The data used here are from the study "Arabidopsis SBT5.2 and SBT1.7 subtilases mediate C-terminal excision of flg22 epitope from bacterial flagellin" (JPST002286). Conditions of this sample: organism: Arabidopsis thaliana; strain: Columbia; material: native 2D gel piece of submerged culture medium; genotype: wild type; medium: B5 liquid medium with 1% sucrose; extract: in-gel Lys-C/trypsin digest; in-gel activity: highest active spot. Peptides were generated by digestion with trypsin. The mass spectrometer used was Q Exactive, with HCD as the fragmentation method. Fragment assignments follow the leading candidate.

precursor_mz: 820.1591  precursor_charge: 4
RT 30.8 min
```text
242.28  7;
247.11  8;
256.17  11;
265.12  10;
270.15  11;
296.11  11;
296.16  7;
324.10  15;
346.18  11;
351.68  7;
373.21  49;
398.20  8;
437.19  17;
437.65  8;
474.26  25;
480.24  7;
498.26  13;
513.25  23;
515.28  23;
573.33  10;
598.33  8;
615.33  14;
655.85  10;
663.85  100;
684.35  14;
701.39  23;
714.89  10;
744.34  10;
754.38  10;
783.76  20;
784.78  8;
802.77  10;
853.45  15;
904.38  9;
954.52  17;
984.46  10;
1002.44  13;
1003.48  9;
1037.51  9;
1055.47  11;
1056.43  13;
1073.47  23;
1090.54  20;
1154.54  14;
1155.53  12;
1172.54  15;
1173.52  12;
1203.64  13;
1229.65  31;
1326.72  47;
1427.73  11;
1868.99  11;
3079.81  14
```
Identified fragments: [(373.21, "y3"), (474.26, "y4"), (573.33, "y5"), (701.39, "y6"), (1229.65, "y11"), (615.33, "y11 2+"), (1326.72, "y12"), (663.85, "y12 2+"), (515.28, "b5"), (1002.44, "b10"), (1073.47, "b11"), (1172.54, "b12"), (684.35, "y6-NH3"), (398.20, "b4-H2O"), (498.26, "b5-NH3"), (1055.47, "b11-H2O"), (247.11, "int(YT-H2O)"), (265.12, "int(YT)"), (296.16, "int(TPP)"), (513.25, "int(PPGFN)")]
Call: TVTNVGEDGEAVYTVSVETPPGFNIQVTPEK, high, 90%
Calculated mass: 3276.6038 Da
Backbone bonds with an ion: 10 of 30
Order taken from the database: T1-V5, G6-E10, Y13-T19, P21-I25, P29-K31